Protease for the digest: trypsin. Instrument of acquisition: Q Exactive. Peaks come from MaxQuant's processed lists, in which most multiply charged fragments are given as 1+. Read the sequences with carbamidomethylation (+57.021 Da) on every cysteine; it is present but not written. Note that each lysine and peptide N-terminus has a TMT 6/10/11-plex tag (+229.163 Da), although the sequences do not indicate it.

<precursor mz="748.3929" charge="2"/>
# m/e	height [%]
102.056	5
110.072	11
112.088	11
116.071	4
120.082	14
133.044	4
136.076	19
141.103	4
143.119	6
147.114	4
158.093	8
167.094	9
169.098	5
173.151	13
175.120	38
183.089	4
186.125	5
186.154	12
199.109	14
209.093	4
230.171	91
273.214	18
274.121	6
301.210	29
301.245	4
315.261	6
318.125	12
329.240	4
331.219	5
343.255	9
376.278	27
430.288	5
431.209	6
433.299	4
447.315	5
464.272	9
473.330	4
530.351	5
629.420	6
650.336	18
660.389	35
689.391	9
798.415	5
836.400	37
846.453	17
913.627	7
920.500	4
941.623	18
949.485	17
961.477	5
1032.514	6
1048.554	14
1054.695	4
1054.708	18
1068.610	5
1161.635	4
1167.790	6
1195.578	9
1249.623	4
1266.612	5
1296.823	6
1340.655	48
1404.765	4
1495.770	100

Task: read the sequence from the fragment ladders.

Precursor at m/z 748.3929 and 2+, hence neutral mass 1494.771 Da.

From the C-terminus, the y series, with water plus one proton (19.018) as its origin:
y1 175.120: +156.102 = R
y ion 660.389: +485.269 = an unassigned stretch
y ion 846.453: +186.064 = possibly W, or A + D, or E + G
y ion 961.477: +115.024 = D
y ion 1032.514: +71.037 = A
y ion 1195.578: +163.064 = Y
Last y -> MH+ (whole peptide): 300.20 = A with the terminal +229.16

b ladder as read from the N-terminus, with a proton (1.007) as the base:
b1 301.210: +300.203 = A with the terminal +229.16
b2 464.272: +163.062 = Y
b ion 650.336: +186.064 = possibly W, or A + D, or E + G
b ion 836.400: +186.064 = possibly W, or A + D, or E + G
b ion 949.485: +113.085 = L/I
b ion 1048.554: +99.069 = V
b ion 1161.635: +113.081 = L/I
Gap from the last b ion to MH+ - H2O: 316.13 = possibly C(+57.02) + R

b 1161.635 plus y 175.120 differs from the neutral mass plus two protons by 160.03 = C(+57.02)

What the steps support is AYAD<186.064>LVLCR; they leave the rest open. L stands for leucine or isoleucine, which have the same mass.

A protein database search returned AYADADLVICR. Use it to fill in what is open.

186.064: AD, 186.064 by calculation
Its calculated mass is 1494.770 Da, and the precursor gives 1494.771.

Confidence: confident
Explained peaks: {"175.120": "y(1)", "660.389": "y(5)", "846.453": "y(7)", "961.477": "y(8)", "1032.514": "y(9)", "1195.578": "y(10)", "301.210": "b(1)", "464.272": "b(2)", "650.336": "b(4)", "836.400": "b(6)", "949.485": "b(7)", "1048.554": "b(8)", "1161.635": "b(9)", "158.093": "y(1)-NH3", "318.125": "y(2)-NH3", "431.209": "y(3)-NH3", "273.214": "a(1)", "112.088": "immonium R-NH3", "133.044": "immonium C(cam)", "136.076": "immonium Y", "230.171": "tag ion"}